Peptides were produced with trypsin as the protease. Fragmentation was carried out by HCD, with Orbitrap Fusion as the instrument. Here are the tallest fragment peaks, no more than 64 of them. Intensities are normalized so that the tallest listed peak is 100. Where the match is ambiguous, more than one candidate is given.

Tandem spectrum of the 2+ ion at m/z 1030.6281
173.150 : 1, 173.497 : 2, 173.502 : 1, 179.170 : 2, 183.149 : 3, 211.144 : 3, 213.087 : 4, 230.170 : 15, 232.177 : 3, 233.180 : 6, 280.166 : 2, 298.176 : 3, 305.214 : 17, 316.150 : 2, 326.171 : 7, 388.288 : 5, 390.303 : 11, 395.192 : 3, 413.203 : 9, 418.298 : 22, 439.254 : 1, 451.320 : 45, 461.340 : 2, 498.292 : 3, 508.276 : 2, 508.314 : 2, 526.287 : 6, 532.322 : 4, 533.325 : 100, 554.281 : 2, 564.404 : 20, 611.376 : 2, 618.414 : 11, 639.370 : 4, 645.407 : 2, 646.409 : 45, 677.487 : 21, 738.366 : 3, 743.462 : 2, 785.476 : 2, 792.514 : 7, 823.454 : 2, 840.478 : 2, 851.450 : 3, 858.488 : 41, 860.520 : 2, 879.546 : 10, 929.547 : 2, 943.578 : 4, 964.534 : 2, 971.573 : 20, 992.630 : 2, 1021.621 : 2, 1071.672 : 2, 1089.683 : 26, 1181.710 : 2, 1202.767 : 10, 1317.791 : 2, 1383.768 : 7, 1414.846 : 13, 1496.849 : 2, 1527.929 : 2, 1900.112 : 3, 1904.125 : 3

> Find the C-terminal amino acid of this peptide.
That is lysine (K).

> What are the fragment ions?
[(533.325, "b(2)"), (451.320, "y(1)"), (646.409, "b(3)"), (858.488, "b(5)"), (1089.683, "y(7)"), (418.298, "b(1)"), (677.487, "y(3)"), (564.404, "y(2)"), (971.573, "b(6)"), (305.214, "cleaved tag"), (1414.846, "y(10)"), (390.303, "a(1)"), (618.414, "a(3)"), (879.546, "y(5)"), (1202.767, "y(8)"), (413.203, "PLSD internal"), (792.514, "y(4)"), (1383.768, "b(10)"), (326.171, "DLP internal"), (526.287, "PLSDL internal"), (213.087, "PD internal"), (639.370, "PLSDLL internal"), (943.578, "a(6)"), (298.176, "PLS internal"), (183.149, "LP-CO internal"), (211.144, "LP internal"), (1071.672, "y(7)-H2O"), (743.462, "b(4)"), (1527.929, "y(11)"), (992.630, "y(6)"), (1181.710, "b(8)"), (1021.621, "prec-H2O^2"), (1496.849, "b(11)"), (280.166, "PLS-H2O internal"), (1317.791, "y(9)"), (316.150, "LSD internal"), (840.478, "b(5)-H2O"), (439.254, "LPDL internal")]

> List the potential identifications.
[TMTpro]-LDLPDLPLSDLLK[TMTpro] - 99%

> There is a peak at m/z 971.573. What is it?
The signal at m/z 971.573 corresponds to b(6), namely the first 6 residues (LDLPDL), charge 1+.